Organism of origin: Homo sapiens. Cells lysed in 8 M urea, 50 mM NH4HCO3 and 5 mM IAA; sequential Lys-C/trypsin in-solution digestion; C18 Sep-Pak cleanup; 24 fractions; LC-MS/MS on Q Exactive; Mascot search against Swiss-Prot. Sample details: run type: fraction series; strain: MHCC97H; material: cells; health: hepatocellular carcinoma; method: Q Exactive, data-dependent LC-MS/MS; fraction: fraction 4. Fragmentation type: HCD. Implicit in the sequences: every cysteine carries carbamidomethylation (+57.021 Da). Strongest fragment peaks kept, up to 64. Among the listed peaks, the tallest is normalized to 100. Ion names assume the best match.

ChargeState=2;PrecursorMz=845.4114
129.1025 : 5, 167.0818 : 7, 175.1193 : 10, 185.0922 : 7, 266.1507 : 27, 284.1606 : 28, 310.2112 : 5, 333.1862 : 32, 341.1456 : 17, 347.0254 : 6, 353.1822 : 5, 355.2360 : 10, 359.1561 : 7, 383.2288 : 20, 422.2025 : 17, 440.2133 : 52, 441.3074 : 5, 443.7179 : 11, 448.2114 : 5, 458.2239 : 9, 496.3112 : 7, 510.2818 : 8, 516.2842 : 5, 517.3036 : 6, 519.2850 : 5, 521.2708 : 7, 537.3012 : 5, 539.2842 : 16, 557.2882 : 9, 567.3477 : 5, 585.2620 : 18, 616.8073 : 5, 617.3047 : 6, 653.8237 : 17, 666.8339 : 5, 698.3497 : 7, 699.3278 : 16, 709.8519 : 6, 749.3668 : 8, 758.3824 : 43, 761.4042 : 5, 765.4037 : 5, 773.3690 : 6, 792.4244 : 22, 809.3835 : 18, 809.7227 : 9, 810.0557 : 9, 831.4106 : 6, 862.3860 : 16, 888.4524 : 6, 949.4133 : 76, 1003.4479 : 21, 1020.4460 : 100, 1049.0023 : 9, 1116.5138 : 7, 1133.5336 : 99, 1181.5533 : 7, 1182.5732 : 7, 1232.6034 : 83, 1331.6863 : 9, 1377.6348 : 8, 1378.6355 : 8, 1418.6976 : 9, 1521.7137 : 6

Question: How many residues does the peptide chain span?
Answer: Its length is 16 residues.

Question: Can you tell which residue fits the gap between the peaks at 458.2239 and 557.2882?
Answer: Observed 99.0643, residue mass 99.0684, matched to valine (V).

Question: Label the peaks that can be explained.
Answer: {"y9": 1020.4460, "y10": 1133.5336, "y11": 1232.6034, "y8": 949.4133, "b5-H2O": 440.2133, "y14^2": 758.3824, "y3": 333.1862, "internal PSV": 284.1606, "internal PSV-H2O": 266.1507, "internal PSVV": 383.2288, "b4-H2O": 341.1456, "y7": 862.3860, "y6": 699.3278, "b6-H2O": 539.2842, "y1": 175.1193, "b6": 557.2882, "b5": 458.2239, "y12": 1331.6863, "y13": 1418.6976, "b15-H2O^2": 749.3668, "internal SP-H2O": 167.0818, "b4": 359.1561, "internal SP": 185.0922, "internal PSVVL": 496.3112, "y10-NH3": 1116.5138, "y11^2 isotope": 617.3047, "y13^2": 709.8519, "internal PSVVLA": 567.3477, "y11^2": 616.8073, "y4": 448.2114}

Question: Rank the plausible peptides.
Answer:
1) SSPSVVLASYNHDGTR [99%]

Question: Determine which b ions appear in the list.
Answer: b4, b5 and b6.

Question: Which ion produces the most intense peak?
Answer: mz=1020.4460; ion=y9; description=the last 9 residues (ASYNHDGTR), charge 1+

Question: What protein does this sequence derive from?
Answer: Dolichyl-diphosphooligosaccharide--protein glycosyltransferase subunit STT3B (STT3B, Q8TCJ2), residues 563 to 578.